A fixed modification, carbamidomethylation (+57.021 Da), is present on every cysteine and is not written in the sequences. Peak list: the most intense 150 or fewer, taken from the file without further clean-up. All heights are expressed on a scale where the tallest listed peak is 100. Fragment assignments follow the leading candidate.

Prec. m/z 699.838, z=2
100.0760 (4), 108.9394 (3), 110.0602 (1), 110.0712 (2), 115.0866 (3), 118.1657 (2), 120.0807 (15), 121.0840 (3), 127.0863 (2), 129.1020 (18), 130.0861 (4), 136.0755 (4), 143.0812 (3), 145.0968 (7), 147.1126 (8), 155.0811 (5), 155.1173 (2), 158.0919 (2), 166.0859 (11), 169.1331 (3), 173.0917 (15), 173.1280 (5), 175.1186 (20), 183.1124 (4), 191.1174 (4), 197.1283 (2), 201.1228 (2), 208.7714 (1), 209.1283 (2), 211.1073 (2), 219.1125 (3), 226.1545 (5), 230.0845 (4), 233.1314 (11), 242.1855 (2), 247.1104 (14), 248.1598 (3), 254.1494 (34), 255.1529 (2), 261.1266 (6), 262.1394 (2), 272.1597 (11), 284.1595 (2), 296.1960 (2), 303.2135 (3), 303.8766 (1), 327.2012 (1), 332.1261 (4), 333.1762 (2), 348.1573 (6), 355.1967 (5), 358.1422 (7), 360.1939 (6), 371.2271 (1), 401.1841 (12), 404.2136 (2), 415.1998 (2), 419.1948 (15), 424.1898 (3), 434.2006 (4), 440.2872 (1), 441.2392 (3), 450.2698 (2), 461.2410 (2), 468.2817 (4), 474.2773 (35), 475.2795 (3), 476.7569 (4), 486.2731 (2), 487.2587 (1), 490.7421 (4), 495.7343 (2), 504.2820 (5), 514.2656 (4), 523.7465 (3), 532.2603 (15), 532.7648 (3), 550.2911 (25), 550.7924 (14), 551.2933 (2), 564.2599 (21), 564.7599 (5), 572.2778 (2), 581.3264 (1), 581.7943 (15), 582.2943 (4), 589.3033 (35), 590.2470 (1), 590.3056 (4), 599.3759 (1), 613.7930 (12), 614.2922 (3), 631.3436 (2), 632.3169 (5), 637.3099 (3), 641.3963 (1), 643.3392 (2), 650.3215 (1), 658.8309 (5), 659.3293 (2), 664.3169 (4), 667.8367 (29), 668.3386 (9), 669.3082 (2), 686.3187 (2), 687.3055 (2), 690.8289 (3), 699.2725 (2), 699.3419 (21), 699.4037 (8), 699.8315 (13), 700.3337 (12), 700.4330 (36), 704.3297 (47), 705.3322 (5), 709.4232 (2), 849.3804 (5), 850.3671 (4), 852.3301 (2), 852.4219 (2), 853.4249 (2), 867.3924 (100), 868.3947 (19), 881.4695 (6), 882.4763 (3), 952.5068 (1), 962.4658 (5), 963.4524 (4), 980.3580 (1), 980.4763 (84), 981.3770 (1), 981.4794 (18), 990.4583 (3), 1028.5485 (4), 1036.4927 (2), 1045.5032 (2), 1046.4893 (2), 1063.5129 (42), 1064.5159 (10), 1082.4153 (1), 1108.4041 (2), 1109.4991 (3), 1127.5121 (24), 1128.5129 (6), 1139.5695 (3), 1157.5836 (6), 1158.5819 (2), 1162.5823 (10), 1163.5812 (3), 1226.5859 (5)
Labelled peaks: 136.0755: imm Y | 145.0968: a2 | 155.0811: b2-H2O | 158.0919: y1-NH3 | 173.0917: b2 | 173.1280: internal-TV-CO | 175.1186: y1 | 183.1124: internal-TV-H2O | 201.1228: internal-TV | 233.1314: internal-M(+15.99)L-CO | 247.1104: internal-VM(+15.99) | 254.1494: b3-H2O | 255.1529: b3-H2O 13C | 261.1266: internal-M(+15.99)L | 272.1597: b3 | 303.2135: y2 | 348.1573: internal-TVM(+15.99) | 355.1967: b4-CH4SO | 360.1939: internal-VM(+15.99)L | 401.1841: b4-H2O | 419.1948: b4 | 424.1898: internal-M(+15.99)LY | 434.2006: y7 2+ | 461.2410: internal-TVM(+15.99)L | 468.2817: b5-CH4SO | 474.2773: y4 | 475.2795: y4 13C | 490.7421: y8 2+ | 514.2656: b5-H2O | 532.2603: y9-CH4SO 2+ | 532.7648: y9-CH4SO 2+ 13C | 564.2599: y9 2+ | 564.7599: y9 2+ 13C | 572.2778: y5-NH3 | 581.7943: y10-CH4SO 2+ | 582.2943: y10-CH4SO 2+ 13C | 589.3033: y5 | 590.3056: y5 13C | 613.7930: y10 2+ | 614.2922: y10 2+ 13C | 631.3436: b6-CH4SO | 632.3169: y11-CH4SO 2+ | 664.3169: y11 2+ | 667.8367: prec-CH4SO 2+ | 668.3386: prec-CH4SO 2+ 13C | 686.3187: y6-H2O | 687.3055: y6-NH3 | 690.8289: prec-H2O 2+ | 699.8315: prec 2+ | 700.3337: prec 2+ 13C | 704.3297: y6 | 705.3322: y6 13C | 849.3804: y7-H2O | 850.3671: y7-NH3 | 867.3924: y7 | 868.3947: y7 13C | 962.4658: y8-H2O | 963.4524: y8-NH3 | 980.4763: y8 | 981.4794: y8 13C | 1063.5129: y9-CH4SO | 1064.5159: y9-CH4SO 13C | 1109.4991: y9-H2O | 1127.5121: y9 | 1128.5129: y9 13C | 1162.5823: y10-CH4SO | 1163.5812: y10-CH4SO 13C | 1226.5859: y10
Putative IDs:
- ATVM(+15.99)LYDDGNKR	99%
Monoisotopic mass: 1397.6609 Da | Explained intensity: 72% | Bonds covered: 10 of 11 | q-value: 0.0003 | Residues whose order the peaks leave open: G9-N10

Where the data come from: Organism: Homo sapiens. Peptides were produced with trypsin as the protease. Fragmentation by HCD; spectra measured on Q Exactive.